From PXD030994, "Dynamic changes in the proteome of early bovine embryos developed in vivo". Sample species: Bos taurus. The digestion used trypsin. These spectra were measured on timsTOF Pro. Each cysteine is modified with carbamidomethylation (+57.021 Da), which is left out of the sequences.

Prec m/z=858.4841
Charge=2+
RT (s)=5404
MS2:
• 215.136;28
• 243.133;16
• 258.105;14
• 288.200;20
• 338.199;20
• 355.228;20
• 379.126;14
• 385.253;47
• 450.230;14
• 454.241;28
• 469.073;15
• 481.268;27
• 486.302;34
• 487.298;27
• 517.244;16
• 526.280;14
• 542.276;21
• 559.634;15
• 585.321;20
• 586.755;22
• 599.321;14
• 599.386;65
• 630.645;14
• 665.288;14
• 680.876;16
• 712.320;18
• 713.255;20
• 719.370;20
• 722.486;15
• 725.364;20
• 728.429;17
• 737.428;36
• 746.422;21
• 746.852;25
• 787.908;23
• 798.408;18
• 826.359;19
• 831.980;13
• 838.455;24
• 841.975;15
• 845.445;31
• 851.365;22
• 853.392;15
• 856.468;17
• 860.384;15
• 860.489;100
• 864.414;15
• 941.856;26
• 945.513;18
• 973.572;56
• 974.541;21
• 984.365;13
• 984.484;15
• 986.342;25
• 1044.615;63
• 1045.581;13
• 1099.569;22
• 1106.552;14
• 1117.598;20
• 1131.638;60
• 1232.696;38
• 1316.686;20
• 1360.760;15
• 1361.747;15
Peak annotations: y2+ +LR (288.200); y3+ +P (385.253); y4+ +T (486.302); y5+ +L (599.386); y7+ +NF (860.489); y8+ +L (973.572); y8++ (487.298); y9+ +A (1044.615); y10+ +S (1131.638); y11+ +T (1232.696); y12+ +Q (1360.760); y12++ (680.876); y13++ +I (737.428); b2+ +EL (243.133); b5+ +IQT (585.321); b8+ +SAL (856.468); b10+ +NF (1117.598); y13-H2O++ (728.429); b3-H2O+ (338.199); b8-H2O+ (838.455); b10-H2O+ (1099.569); a2+ (215.136)
Top candidate: ELIQTSALNFLTPLR
Probability correct: 99%
Mods: none; Chemical formula: C78H130N20O23; Calculated monoisotopic mass: 1714.9618 Da; Mass error: -4.7 ppm; Intensity explained: 50%; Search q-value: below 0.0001; Taxon: Bos taurus; Order taken from the database: E1-L2, N9-F10, L14-R15